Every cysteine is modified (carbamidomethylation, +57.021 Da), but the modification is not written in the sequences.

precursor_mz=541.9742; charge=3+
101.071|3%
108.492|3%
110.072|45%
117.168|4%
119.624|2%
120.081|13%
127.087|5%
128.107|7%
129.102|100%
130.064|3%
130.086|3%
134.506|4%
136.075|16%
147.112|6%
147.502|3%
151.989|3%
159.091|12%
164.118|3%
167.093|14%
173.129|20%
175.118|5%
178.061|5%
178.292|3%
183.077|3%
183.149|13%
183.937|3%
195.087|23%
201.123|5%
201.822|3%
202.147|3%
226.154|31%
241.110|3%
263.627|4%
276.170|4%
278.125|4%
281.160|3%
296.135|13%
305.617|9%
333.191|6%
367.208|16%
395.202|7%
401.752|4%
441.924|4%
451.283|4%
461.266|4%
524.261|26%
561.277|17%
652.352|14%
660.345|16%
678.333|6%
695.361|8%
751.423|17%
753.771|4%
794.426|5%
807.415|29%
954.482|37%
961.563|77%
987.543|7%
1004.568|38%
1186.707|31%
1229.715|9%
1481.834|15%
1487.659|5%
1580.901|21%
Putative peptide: VTGHPK[Acetyl]PIVKWYR picked at isotope +1 (prob. 0.99)
Mods: acetylation on K6
Formula: C78H119N21O17
From protein: Titin (Ttn, A2ASS6)
Location: 32740-32752
Organism: Mus musculus
Observed mass: 1622.901 Da (M+1 peak)
Order not fixed by the main ion series: V1-T2, G3-H4, P5-K6, P7-I8, W11-Y12
Ions assigned: {"imm H": 110.072, "imm Y": 136.075, "imm W": 159.091, "a2+": 173.129, "y1+": 175.118, "b2+": 201.123, "internal TGH-H2O": 278.125, "internal TGH": 296.135, "a4+": 367.208, "b4+": 395.202, "y3+": 524.261, "y4+": 652.352, "y5+": 751.423, "y7+": 961.563}

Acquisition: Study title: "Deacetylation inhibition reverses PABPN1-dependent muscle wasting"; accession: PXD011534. The sample was obtained from Mus musculus. Sample conditions: genotype: PABPN1 knockdown (shRNA); extract: acetyl-lysine peptide enrichment. Proteolysis: trypsin. Acquisition was done on Q Exactive.